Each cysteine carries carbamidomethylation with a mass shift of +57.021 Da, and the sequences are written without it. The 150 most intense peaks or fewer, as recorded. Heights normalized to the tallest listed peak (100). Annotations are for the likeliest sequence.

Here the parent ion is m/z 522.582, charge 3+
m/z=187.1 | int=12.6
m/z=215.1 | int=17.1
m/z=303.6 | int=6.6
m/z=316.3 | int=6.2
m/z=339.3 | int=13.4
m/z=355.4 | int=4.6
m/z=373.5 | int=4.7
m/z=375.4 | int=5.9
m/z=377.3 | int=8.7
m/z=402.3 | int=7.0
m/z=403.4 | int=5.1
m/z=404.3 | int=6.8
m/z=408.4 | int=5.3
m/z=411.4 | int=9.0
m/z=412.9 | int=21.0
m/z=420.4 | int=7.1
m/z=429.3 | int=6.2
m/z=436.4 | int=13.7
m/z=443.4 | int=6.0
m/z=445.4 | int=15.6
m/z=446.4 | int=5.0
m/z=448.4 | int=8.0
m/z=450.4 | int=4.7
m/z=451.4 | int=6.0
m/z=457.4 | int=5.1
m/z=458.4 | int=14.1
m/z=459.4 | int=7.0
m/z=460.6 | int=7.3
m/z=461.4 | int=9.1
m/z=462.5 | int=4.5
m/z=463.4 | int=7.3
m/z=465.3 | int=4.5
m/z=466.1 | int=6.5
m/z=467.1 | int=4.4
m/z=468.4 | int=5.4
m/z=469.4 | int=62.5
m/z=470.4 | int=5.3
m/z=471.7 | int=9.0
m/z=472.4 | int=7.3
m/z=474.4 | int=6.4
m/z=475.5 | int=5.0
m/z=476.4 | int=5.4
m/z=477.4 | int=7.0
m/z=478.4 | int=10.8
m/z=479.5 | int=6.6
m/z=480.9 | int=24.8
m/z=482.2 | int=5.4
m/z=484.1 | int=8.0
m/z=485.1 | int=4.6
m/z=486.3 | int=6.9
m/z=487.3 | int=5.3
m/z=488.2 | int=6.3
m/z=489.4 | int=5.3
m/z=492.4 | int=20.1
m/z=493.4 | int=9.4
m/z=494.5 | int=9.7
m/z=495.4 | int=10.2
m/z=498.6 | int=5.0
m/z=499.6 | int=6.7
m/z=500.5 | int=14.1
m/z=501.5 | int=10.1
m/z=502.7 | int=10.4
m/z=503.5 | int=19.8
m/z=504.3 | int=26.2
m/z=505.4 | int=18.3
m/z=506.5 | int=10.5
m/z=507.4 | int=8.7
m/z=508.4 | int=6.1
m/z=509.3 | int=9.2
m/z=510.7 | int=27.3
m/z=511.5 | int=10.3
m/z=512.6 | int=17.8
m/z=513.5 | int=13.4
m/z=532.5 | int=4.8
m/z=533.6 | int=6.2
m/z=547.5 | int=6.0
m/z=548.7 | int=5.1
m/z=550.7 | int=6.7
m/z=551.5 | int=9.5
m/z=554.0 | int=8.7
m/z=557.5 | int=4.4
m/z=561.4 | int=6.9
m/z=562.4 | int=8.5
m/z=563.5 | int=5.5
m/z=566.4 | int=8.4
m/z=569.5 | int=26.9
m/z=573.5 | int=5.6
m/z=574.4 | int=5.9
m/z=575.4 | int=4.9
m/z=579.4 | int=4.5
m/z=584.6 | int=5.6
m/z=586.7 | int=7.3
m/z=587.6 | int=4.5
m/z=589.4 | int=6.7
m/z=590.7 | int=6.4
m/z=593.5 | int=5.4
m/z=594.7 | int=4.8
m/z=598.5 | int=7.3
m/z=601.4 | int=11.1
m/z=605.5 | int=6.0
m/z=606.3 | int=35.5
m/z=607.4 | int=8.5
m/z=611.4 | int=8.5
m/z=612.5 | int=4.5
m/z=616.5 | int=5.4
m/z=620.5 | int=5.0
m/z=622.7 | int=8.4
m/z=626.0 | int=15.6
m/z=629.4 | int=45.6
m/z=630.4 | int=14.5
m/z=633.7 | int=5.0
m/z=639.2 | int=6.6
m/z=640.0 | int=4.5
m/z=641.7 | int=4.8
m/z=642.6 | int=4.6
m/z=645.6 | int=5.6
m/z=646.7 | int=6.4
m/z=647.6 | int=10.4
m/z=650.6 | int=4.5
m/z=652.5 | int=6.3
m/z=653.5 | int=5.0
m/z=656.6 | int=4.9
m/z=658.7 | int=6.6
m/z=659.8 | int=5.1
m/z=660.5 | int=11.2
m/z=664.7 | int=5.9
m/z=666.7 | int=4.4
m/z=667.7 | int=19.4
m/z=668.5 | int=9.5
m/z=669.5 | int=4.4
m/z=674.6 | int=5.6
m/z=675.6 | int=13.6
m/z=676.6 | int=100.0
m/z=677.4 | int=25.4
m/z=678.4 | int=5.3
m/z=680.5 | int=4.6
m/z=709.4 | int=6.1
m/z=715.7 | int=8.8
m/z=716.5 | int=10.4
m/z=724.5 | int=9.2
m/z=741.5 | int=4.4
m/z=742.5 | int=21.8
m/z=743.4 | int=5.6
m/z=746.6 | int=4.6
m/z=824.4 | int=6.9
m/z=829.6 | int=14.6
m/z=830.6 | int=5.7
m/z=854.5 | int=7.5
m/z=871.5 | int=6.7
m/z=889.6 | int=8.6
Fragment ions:
* 377.3 = y3 +SDR
* 492.4 = y4 +D
* 606.3 = y5 +N
* 677.4 = y6 +A
* 824.4 = y7 +F
* 412.9 = y7++
* 469.4 = y8++ +L
* 569.5 = y10++ +AE
* 626.0 = y11++ +I
* 676.6 = y12++ +T
* 215.1 = b2 +DV
* 316.3 = b3 +T
* 429.3 = b4 +I
* 629.4 = b6 +AE
* 742.5 = b7 +L
* 889.6 = b8 +F
* 445.4 = b8++
* 480.9 = b9++ +A
* 611.4 = b6-H2O
* 601.4 = a6
* 607.4 = y5 isotope
* 612.5 = b6-H2O isotope
* 630.4 = b6 isotope
* 678.4 = y6 isotope
* 743.4 = b7 isotope
Candidate peptides:
1. DVTIAELFANDSDR (confidence 99%)
Theoretical neutral mass: 1564.7369 Da
Bond coverage: 9 of 13
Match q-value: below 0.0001
Observed mass: 1564.724 Da
Order not shown by the fragments: D1-V2, A5-E6, S12-R14

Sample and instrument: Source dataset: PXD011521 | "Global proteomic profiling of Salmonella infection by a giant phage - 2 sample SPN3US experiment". The digest was prepared with trypsin. The instrument used was LTQ Orbitrap Velos. Fragment masses are of low resolution, good to about 0.5 m/z.